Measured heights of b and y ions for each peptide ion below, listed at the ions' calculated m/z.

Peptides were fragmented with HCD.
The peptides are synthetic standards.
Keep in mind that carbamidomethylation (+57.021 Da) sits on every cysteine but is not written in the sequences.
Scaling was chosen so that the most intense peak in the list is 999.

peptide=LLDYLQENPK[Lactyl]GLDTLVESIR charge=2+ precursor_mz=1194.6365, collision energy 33
175.119|169 = y1
227.175|120 = b2
288.203|63 = y2
342.202|341 = b3
375.235|165 = y3
504.278|143 = y4
505.266|188 = b4
603.346|118 = y5
618.350|34 = b5
700.393|97 = y12²⁺
716.430|44 = y6
746.408|38 = b6
817.478|259 = y7
875.451|26 = b7
932.505|166 = y8
1045.589|86 = y9
1102.610|386 = y10
1302.726|109 = y11
1399.779|999 = y12
1513.822|332 = y13
1642.865|207 = y14
1770.923|113 = y15
1884.007|32 = y16
1884.995|19 = b16

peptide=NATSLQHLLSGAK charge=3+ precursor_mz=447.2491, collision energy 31
147.113|295 = y1
186.087|129 = b2
218.150|46 = y2
275.171|88 = y3
362.203|153 = y4
363.219|127 = y7²⁺
427.248|53 = y8²⁺
475.287|107 = y5
483.790|72 = y9²⁺
489.772|3 = b9²⁺
527.306|127 = y10²⁺
533.288|999 = b10²⁺
577.830|183 = y11²⁺
588.372|123 = y6
597.317|7 = b12²⁺
613.349|52 = y12²⁺
725.430|148 = y7
853.489|25 = y8
966.573|3 = y9
1053.605|20 = y10

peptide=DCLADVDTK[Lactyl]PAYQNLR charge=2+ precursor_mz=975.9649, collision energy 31
175.119|100 = y1
288.203|31 = y2
389.149|3 = b3
402.246|86 = y3
530.305|100 = y4
531.291|33 = y8²⁺
545.740|2 = b9²⁺
674.281|3 = b6
693.368|97 = y5
764.405|38 = y6
861.458|999 = y7
1061.574|160 = y8
1162.621|254 = y9
1258.562|41 = b11
1277.648|460 = y10
1376.717|135 = y11
1421.625|3 = b12
1491.744|104 = y12
1562.781|90 = y13
1675.865|9 = y14

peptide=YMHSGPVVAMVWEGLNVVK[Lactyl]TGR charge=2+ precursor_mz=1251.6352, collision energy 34
175.119|368 = y1
333.188|230 = y3
432.170|999 = b3
519.202|269 = b4
533.304|278 = y4
576.224|389 = b5
632.373|170 = y5
744.344|224 = b13²⁺
772.345|274 = b7
845.484|163 = y7
871.413|279 = b8
942.450|205 = b9
1015.589|471 = y9
1104.583|244 = y20²⁺
1144.632|234 = y10
1172.559|185 = b11
1330.711|779 = y11
1429.780|437 = y12
1560.820|519 = y13
1631.857|749 = y14
1730.926|281 = y15
1927.047|179 = y17
1984.068|205 = y18